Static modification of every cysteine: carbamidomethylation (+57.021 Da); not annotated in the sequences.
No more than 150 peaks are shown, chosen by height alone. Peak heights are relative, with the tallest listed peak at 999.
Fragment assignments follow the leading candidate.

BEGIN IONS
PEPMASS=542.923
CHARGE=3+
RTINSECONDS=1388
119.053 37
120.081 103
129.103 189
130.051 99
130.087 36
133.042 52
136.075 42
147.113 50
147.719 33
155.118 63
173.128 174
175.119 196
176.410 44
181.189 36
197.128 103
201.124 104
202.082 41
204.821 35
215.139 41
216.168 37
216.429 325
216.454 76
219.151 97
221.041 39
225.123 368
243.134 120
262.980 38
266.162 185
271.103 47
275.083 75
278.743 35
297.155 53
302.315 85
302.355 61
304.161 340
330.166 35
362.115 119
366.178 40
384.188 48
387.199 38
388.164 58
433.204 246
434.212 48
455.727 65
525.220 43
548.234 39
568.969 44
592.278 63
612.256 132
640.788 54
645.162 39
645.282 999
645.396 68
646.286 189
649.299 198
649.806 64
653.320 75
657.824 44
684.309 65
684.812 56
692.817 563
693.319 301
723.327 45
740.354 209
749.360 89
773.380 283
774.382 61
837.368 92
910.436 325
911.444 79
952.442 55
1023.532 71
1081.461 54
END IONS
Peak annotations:
m/z 175.119: y1 +R
m/z 304.161: y2 +E
m/z 433.204: y3 +E
m/z 548.234: y4 +D
m/z 645.282: y5 +P
m/z 773.380: y6 +K
m/z 387.199: y6^2+
m/z 910.436: y7 +H
m/z 455.727: y7^2+
m/z 1023.532: y8 +L
m/z 592.278: y9^2+ +C
m/z 649.299: y10^2+ +N
m/z 692.817: y11^2+ +S
m/z 749.360: y12^2+ +L
m/z 130.051: b1 +[+42.0106]-S
m/z 243.134: b2 +L
m/z 330.166: b3 +S
m/z 640.788: y10-NH3^2+
m/z 684.309: y11-NH3^2+
m/z 740.354: y12-H2O^2+
m/z 225.123: b2-H2O
m/z 837.368: b7-NH3
m/z 215.139: a2
m/z 173.128: int. LS-CO
m/z 201.124: int. LS
m/z 202.082: int. SN
m/z 266.162: int. HK
m/z 275.083: int. NC
m/z 362.115: int. SNC
m/z 388.164: int. NCL
m/z 525.220: int. NCLH
m/z 133.042: C(cam) immonium
m/z 646.286: y5 isotope
m/z 649.806: y10^2+ isotope
m/z 684.812: y11-NH3^2+ isotope
m/z 693.319: y11^2+ isotope
m/z 774.382: y6 isotope
m/z 911.444: y7 isotope
Proposed sequence: [+42.0106]-SLSNCLHKPDEER
Conf.: 0.70
Lower-ranked matches: [+42.0106]-SLSNCIHKPDEER (0.25)
Precursor neutral mass: 1625.747 Da

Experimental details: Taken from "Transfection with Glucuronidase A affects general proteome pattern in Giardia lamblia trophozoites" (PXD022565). Species of origin: Giardia duodenalis assemblage B. The sample: strain: WBC6; material: trophozoites; genotype: wild type (untransfected); medium: modified TYI-S-33. Peptides were generated by digestion with trypsin. The mass spectrometer used was Q Exactive HF, with HCD as the fragmentation method.